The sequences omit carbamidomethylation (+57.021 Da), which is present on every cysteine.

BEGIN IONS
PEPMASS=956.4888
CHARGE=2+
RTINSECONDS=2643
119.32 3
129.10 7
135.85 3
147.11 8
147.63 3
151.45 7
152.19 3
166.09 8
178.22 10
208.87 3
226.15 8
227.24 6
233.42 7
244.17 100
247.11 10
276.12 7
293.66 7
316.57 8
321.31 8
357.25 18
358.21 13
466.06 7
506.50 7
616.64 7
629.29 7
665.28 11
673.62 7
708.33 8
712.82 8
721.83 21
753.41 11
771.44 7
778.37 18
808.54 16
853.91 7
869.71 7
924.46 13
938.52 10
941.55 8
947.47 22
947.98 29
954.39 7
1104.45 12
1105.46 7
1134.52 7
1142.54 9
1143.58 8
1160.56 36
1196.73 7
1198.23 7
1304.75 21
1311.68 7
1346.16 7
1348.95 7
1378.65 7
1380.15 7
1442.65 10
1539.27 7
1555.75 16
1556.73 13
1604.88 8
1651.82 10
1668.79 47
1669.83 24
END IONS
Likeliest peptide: SSTMSNPDHFPQLLLPK
P(correct): 0.99
Close rivals: n/a
Elemental formula: C85H134N22O26S
Calculated mass: 1910.9560 Da
Cleavages seen: 9 of 16
Precursor neutral mass: 1910.963 Da
Stretches of unproven order: S1-T3, S5-N6, P7-F10, P11-Q12
Fragment assignments:
147.11,y1
244.17,y2
357.25,y3
808.54,y7
1304.75,y11
753.41,y13(2+)
276.12,b3
1104.45,b10
665.28,b12(2+)
1442.65,b13
721.83,b13(2+)
778.37,b14(2+)
1668.79,b15
129.10,y1-18
226.15,y2-18
712.82,b13-18(2+)
947.47,p-18(2+)
947.98,p-17(2+)

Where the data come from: Sample details: run type: standard. Fragmentation mode: HCD. The peptides are synthetic standards.